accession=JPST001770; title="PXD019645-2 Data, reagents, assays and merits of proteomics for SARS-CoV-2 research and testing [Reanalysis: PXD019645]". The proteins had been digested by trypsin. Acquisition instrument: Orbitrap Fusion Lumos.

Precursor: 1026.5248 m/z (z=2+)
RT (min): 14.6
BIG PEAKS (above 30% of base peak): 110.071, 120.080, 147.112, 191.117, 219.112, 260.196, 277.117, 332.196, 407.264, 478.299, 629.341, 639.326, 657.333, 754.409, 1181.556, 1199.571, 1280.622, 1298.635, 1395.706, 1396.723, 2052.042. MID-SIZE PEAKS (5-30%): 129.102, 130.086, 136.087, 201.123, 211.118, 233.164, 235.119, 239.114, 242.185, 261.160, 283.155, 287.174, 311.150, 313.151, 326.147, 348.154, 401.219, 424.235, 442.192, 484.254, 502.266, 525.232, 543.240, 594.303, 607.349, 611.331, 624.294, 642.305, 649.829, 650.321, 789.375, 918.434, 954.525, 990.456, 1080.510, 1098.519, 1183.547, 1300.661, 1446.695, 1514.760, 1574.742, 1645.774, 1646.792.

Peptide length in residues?
The peptide has 18 residues.

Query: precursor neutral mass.
That works out to 2051.035 Da: (m/z − 1.00728) × 2.

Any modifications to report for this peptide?
No, there is none to report.

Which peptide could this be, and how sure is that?
AFLSTHPNTETVFEAFLK
Certainty: secure

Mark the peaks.
110.07: immonium H
120.08: immonium F
129.10: y1-H2O
130.09: y1-NH3
147.11: y1
191.12: a2
201.12: int. LS
211.12: int. TH-CO
219.11: b2
233.16: int. FL-CO
235.12: int. HP
239.11: int. TH
242.19: y2-H2O
260.20: y2
261.16: int. FL
277.12: int. FE
313.15: int. PNT
326.15: int. STH
332.20: b3
348.15: int. FEA
401.22: b4-H2O
407.26: y3
442.19: int. PNTE
478.30: y4
502.27: b5-H2O
543.24: int. PNTET
607.35: y5
629.34: a6
639.33: b6-H2O
642.31: int. PNTETV
657.33: b6
754.41: y6
954.53: y8
1080.51: b10-H2O
1098.52: b10
1181.56: b11-H2O
1199.57: b11
1280.62: b12-H2O
1298.64: b12
1395.71: y12
1514.76: y13-H2O
1574.74: b14
1645.77: b15
2052.04: precursor